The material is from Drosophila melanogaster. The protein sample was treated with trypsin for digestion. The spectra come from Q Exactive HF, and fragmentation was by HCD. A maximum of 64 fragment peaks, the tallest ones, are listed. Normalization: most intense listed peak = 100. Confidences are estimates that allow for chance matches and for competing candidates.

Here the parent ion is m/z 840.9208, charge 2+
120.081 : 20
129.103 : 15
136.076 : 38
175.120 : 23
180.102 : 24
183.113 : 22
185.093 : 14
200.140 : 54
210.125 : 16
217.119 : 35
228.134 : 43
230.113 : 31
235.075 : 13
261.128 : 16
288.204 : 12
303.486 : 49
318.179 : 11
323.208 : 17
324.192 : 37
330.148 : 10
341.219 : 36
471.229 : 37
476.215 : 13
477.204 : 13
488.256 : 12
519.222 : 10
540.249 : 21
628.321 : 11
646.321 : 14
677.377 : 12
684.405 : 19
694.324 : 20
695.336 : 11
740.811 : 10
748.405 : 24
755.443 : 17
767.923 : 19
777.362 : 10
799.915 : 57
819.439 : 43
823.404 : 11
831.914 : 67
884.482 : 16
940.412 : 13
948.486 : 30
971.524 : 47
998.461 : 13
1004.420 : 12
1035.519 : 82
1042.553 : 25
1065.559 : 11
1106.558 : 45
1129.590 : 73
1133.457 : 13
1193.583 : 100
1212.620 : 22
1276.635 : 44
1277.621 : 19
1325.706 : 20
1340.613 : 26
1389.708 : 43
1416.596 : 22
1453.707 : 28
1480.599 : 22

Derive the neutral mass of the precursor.
1679.827 Da; that is (m/z − 1.00728) times 2.

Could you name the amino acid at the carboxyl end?
Arginine, written R.

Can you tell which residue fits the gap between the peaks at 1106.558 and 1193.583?
Here the gap is 87.025, a match for serine (S) with its residue mass of 87.032.

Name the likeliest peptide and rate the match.
QVLM(ox)SASEAAEM(ox)ILR, probability 0.99

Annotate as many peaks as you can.
175.120 is y1, 288.204 is y2, 677.377 is y5, 748.405 is y6, 819.439 is y7, 948.486 is y8, 1035.519 is y9, 1106.558 is y10, 1193.583 is y11, 1340.613 is y12, 1453.707 is y13, 228.134 is b2, 341.219 is b3, 488.256 is b4, 646.321 is b6, 684.405 is y6-CH4SO, 755.443 is y7-CH4SO, 884.482 is y8-CH4SO, 971.524 is y9-CH4SO, 1042.553 is y10-CH4SO, 1129.590 is y11-CH4SO, 1389.708 is y13-CH4SO, 210.125 is b2-H2O, 323.208 is b3-H2O, 324.192 is b3-NH3, 471.229 is b4-NH3, 628.321 is b6-H2O, 200.140 is a2, 831.914 is p-H2O^2, 235.075 is internal M(ox)S, 261.128 is internal LM(ox)

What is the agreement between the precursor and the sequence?
The error is +2.9 ppm, given a calculated m/z of 840.9184.